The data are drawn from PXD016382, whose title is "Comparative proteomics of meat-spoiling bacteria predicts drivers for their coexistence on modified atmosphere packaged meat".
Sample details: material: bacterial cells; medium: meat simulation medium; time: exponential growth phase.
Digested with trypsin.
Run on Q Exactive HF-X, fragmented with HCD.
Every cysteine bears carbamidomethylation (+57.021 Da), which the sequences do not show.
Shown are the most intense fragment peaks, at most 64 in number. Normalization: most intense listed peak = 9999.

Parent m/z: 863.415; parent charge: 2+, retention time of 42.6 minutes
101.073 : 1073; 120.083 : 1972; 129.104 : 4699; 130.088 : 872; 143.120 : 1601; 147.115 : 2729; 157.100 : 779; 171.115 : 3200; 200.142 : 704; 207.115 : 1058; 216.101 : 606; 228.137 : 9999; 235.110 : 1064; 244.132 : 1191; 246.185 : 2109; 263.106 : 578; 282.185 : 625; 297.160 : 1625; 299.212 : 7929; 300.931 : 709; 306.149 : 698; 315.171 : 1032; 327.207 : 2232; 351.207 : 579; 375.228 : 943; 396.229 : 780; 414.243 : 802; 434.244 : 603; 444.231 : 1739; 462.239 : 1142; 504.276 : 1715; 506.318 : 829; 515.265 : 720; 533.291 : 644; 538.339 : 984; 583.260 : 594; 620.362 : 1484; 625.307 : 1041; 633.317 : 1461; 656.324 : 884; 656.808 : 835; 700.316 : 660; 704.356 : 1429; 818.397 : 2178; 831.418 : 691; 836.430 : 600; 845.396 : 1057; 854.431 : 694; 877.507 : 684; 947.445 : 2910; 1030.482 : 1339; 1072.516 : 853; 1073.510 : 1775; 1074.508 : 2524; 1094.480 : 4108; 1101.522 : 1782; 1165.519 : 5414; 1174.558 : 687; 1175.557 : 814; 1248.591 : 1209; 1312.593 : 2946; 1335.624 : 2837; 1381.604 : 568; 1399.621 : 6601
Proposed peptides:
  VAGVSFAM[+15.9949]ENAEEEVK (confident)
Elemental formula: C73H116N18O28S
Theoretical neutral mass: 1724.7927 Da
Explained intensity: 76%
Cleavages seen: 14 of 15
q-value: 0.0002
From protein: Cof-type HAD-IIB family hydrolase (RAK27_02875, A0AAW9JQ36)
Taxon: Carnobacterium maltaromaticum
Measured neutral mass: 1724.815 Da
Order not fixed by the main ion series: V1-A2
Annotation: 120.083 is immonium F | 129.104 is y1-18 | 130.088 is y1-17 | 143.120 is a2 | 147.115 is y1 | 157.100 is internal GV | 171.115 is b2 | 200.142 is a3 | 207.115 is internal SF-28 | 228.137 is b3 | 235.110 is internal SF | 244.132 is internal GVS | 246.185 is y2 | 299.212 is a4 | 306.149 is internal SFA | 315.171 is internal AGVS | 327.207 is b4 | 375.228 is y3 | 396.229 is b5-18 | 414.243 is b5 | 504.276 is y4 | 583.260 is y10^2 | 633.317 is y5 | 700.316 is y12^2 | 704.356 is y6 | 818.397 is y7 | 831.418 is p-64^2 | 947.445 is y8 | 1030.482 is y9-64 | 1094.480 is y9 | 1101.522 is y10-64 | 1165.519 is y10 | 1248.591 is y11-64 | 1312.593 is y11 | 1335.624 is y12-64 | 1381.604 is y12-18 | 1399.621 is y12